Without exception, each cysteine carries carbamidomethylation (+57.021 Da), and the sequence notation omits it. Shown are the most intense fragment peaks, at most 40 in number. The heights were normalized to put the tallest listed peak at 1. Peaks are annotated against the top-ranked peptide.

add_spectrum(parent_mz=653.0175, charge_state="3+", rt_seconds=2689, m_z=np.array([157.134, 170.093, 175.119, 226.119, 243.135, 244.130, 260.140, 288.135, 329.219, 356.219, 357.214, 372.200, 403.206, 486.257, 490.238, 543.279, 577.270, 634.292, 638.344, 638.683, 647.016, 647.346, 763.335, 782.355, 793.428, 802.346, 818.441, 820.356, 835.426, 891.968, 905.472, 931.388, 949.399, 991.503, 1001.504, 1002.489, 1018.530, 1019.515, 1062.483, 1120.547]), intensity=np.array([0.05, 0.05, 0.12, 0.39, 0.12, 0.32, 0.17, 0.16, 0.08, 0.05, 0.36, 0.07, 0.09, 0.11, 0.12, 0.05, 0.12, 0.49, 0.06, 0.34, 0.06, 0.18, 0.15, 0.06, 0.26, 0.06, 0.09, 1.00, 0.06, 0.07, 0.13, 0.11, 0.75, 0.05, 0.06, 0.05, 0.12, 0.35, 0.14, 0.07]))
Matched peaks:
175.119 y1
793.428 y13^2
372.200 b3
835.426 b14^2
891.968 b15^2
647.016 parent-H2O^3
647.346 parent-NH3^3
Shortlist:
1. (+43.01)-TARPPLREQQFNSTIR, probability 0.30

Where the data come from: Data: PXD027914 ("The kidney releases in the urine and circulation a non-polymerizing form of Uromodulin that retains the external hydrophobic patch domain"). Species of origin: Homo sapiens. Sample conditions: method: Orbitrap Fusion Lumos, trypsin digest, EThcD. Proteins were proteolysed with trypsin. Tandem mass spectra were obtained by HCD.